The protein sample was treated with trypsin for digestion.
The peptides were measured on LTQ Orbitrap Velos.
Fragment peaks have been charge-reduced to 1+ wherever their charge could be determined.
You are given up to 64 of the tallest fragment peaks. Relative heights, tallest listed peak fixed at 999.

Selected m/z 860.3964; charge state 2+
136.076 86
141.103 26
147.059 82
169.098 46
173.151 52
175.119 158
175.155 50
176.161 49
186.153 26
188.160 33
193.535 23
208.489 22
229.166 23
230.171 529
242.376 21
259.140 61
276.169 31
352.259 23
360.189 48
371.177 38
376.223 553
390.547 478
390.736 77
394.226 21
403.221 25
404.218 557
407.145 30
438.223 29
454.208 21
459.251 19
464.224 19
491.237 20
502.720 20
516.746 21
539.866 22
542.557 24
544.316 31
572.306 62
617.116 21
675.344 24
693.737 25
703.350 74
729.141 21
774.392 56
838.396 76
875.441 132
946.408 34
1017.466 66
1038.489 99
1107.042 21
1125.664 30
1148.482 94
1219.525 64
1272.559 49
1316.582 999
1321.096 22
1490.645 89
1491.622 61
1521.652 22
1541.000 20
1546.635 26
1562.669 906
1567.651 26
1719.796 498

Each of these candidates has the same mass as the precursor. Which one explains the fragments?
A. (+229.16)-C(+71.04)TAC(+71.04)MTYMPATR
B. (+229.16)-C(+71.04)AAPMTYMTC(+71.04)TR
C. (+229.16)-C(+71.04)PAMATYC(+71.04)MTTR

(C)

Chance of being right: 0.99
Peaks accounted for: 136.08 is imm Y, 141.10 is int(PA-CO), 169.10 is int(PA), 175.12 is y1, 230.17 is tag ion, 259.14 is y2-NH3, 276.17 is y2, 360.19 is y3-NH3, 371.18 is int(PAMA), 376.22 is a1, 404.22 is b1, 407.15 is int(C(+71.04)MT), 491.24 is y4-NH3, 544.32 is a3, 572.31 is b3, 703.35 is b4, 774.39 is b5, 875.44 is b6, 946.41 is y7, 1017.47 is y8, 1038.49 is b7, 1148.48 is y9, 1219.53 is y10, 1316.58 is y11, 1719.80 is precursor